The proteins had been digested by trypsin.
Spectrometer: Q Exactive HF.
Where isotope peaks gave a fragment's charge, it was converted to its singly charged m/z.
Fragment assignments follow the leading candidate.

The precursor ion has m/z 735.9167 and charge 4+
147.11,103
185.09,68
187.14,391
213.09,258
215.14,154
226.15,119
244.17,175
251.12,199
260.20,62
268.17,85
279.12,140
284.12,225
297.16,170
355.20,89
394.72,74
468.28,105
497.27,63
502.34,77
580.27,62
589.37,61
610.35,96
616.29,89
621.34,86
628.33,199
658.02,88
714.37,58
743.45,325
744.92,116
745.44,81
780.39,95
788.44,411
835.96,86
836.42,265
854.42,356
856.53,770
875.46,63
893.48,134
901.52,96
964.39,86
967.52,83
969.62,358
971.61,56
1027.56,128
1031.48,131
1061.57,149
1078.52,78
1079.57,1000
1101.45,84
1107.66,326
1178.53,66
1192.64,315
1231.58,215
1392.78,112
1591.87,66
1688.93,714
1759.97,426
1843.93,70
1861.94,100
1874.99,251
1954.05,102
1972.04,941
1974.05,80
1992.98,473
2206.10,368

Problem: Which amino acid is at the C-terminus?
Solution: Residue: lysine (K).

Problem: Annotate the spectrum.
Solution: 147.11 [y1 +K] | 244.17 [y2 +P] | 628.33 [y6] | 854.42 [y8 +PE] | 1079.57 [y10 +PK] | 1392.78 [y13 +SLL] | 1591.87 [y15 +AQ] | 1688.93 [y16 +P] | 1759.97 [y17 +A] | 1874.99 [y18 +D] | 1972.04 [y19 +P] | 658.02 [y19³⁺] | 502.34 [b4] | 589.37 [b5 +S] | 743.45 [b7 +PG] | 856.53 [b8 +L] | 969.62 [b9 +L] | 226.15 [y2-H2O] | 836.42 [y8-H2O] | 1061.57 [y10-H2O] | 835.96 [y16-H2O²⁺] | 1954.05 [y19-H2O] | 185.09 [internal-SP] | 213.09 [internal-PD] | 268.17 [internal-PGL] | 284.12 [internal-PDA] | 297.16 [internal-PAQ] | 355.20 [internal-KPE] | 497.27 [internal-PAQSL] | 580.27 [internal-PDAPAQ] | 610.35 [internal-PAQSLL]

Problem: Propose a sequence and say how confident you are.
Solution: KLFISPGLLPDAPAQSLLPKPEPEGTPK, probability 99%

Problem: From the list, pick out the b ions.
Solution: b4, b5, b7, b8 and b9.

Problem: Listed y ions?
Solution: y1, y2, y6, y8, y10, y13, y15, y16, y17, y18 and y19.

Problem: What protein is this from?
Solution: Protein GPR108 (Gpr108, G3HCL7), residues 138 to 165 (other genes whose proteins hold it: 1).